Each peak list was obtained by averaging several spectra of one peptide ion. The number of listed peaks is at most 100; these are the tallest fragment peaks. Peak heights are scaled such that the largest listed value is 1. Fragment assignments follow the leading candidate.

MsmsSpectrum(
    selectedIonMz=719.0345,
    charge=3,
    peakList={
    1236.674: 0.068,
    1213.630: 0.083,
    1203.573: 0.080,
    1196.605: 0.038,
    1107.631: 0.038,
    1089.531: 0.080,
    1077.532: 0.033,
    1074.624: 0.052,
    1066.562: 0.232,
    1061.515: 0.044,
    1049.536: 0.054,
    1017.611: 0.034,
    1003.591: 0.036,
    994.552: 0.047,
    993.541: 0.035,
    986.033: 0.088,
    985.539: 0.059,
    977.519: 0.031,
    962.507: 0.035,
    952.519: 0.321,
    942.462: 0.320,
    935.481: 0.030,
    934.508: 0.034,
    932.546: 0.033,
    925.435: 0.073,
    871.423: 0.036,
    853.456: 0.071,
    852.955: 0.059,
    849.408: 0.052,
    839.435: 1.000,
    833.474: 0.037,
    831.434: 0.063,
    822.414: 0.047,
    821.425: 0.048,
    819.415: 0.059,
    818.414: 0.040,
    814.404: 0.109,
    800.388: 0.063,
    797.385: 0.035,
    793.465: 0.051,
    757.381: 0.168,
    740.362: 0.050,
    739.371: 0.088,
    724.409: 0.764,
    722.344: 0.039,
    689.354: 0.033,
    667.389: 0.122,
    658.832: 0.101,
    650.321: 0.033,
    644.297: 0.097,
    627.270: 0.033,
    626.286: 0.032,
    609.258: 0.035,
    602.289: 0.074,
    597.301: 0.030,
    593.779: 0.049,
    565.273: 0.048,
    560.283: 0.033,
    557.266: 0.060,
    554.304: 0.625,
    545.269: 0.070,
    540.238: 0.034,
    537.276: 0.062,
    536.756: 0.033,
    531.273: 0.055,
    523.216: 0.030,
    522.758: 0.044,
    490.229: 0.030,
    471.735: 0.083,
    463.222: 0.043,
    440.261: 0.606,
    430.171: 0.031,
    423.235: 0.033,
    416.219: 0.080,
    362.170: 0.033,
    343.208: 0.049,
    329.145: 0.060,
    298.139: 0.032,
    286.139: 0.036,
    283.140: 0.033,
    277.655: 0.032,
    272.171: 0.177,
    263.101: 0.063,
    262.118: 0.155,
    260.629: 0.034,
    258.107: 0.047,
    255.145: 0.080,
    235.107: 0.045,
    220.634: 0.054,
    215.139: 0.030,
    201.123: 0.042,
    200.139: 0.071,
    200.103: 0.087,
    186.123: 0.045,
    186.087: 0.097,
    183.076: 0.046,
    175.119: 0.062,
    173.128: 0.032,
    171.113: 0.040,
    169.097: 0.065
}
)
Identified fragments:
mz,ion
169.097,internal PA
171.113,internal LG
173.128,internal SL-CO
175.119,y1
186.087,internal GQ
200.103,b2
201.123,internal SL
220.634,y4^2
255.145,y2-NH3
262.118,internal FN
272.171,y2
277.655,y5^2
283.140,internal NPA
286.139,internal LDG
343.208,y3
423.235,y4-NH3
440.261,y4
463.222,b9-NH3^2
471.735,b9^2
490.229,internal FNLD
536.756,b10-NH3^2
537.276,y5-NH3
540.238,b5-NH3
545.269,b10^2
554.304,y5
557.266,b5
593.779,b11-NH3^2
602.289,b11^2
626.286,b6-H2O
627.270,b6-NH3
644.297,b6
650.321,b12-NH3^2
658.832,b12^2
667.389,y6
724.409,y7
739.371,b7-H2O
740.362,b7-NH3
757.381,b7
797.385,b8-NH3
814.404,b8
821.425,y8-H2O
822.414,y8-NH3
839.435,y8
849.408,b16-H2O^2
925.435,b9-NH3
934.508,y9-H2O
942.462,b9
952.519,y9
1049.536,y10-NH3
1066.562,y10
1089.531,b10
1196.605,y11-NH3
1203.573,b11
1213.630,y11
Rank 1: [Carbamidomethyl]-AADNKSLGQFNLDGINPAPR
Reliability: probable, 85%
Other contenders: AADNK[Carbamidomethyl]SLGQFNLDGINPAPR [unlikely, 10%]
Monoisotopic mass: 2154.0818 Da
Matched intensity: 77%
Cleavages seen: 16 of 19
Order not shown by the fragments: A1-A2, D3-K5

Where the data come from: The biological material was derived from Escherichia coli. Ion dissociation was performed by HCD.